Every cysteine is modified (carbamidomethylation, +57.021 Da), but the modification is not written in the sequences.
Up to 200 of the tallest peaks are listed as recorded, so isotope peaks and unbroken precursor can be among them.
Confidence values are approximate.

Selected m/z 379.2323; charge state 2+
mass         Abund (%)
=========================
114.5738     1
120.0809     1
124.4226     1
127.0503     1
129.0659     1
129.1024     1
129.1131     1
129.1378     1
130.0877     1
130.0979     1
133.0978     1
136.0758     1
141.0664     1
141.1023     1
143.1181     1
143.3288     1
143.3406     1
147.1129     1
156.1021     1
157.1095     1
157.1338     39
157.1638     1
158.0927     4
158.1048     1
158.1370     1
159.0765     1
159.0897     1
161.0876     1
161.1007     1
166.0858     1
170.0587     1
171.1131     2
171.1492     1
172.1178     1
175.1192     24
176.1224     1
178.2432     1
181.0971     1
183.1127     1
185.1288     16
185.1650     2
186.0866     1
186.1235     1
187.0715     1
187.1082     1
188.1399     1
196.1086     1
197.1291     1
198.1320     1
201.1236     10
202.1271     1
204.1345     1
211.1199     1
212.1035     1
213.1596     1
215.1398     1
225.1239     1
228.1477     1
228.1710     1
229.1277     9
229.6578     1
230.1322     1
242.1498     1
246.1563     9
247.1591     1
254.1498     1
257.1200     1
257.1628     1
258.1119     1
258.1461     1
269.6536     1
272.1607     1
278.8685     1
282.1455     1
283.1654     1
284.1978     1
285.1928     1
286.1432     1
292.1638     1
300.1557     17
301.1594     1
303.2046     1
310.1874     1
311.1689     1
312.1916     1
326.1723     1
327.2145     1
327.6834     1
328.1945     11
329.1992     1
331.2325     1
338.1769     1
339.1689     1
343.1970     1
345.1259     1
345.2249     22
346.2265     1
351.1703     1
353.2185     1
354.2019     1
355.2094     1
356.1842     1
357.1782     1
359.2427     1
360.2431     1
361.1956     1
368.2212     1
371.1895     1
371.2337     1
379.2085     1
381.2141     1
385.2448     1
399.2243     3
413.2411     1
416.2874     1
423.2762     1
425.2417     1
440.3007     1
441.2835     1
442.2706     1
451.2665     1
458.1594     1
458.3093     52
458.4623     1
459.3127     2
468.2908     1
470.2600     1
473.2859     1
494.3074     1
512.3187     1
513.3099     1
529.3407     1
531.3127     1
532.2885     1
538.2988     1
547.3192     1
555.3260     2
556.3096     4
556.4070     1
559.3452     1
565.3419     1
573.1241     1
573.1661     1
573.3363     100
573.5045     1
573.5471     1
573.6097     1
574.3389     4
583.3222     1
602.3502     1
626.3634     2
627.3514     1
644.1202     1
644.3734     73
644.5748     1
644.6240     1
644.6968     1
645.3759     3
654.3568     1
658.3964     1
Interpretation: LADIVAR
Confidence: more likely than not, 75%
Lower-ranked matches: IADLVAR (less likely, 20%)
Assigned peaks, assuming the first: 573.34 y(5) | 644.37 y(6) | 458.31 y(4) | 157.13 a(2) | 175.12 y(1) | 345.22 y(3) | 300.16 b(3) | 185.13 b(2) | 328.19 y(3)-NH3 | 229.13 y(2)-NH3 | 246.16 y(2) | 158.09 y(1)-NH3 | 556.31 y(5)-NH3 | 399.22 int. ADIV | 171.11 int. VA | 626.36 y(6)-H2O | 459.31 y(4) isotope | 555.33 y(5)-H2O | 185.17 int. IV-CO | 213.16 int. IV | 441.28 y(4)-NH3 | 627.35 y(6)-NH3 | 385.24 a(4) | 272.16 a(3) | 187.07 int. AD | 143.12 int. VA-CO | 157.11 y(1)-H2O | 284.20 int. IVA | 159.08 int. AD-CO | 346.23 y(3) isotope | 282.15 b(3)-H2O | 176.12 y(1) isotope | 247.16 y(2) isotope | 229.66 y(4)^2+ | 301.16 b(3) isotope | 329.20 y(3)-NH3 isotope | 440.30 y(4)-H2O | 413.24 b(4) | 129.11 immonium R | 327.21 y(3)-H2O | 228.15 y(2)-H2O | 230.13 y(2)-NH3 isotope | 172.12 int. VA isotope

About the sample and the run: In terms of species, the sample is from Moorella thermoacetica ATCC 39073. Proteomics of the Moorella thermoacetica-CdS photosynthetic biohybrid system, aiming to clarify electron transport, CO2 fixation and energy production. Conditions of this sample: strain: ATCC 39073. The peptides come from proteins digested with trypsin. Acquisition: HCD on Orbitrap Fusion Lumos.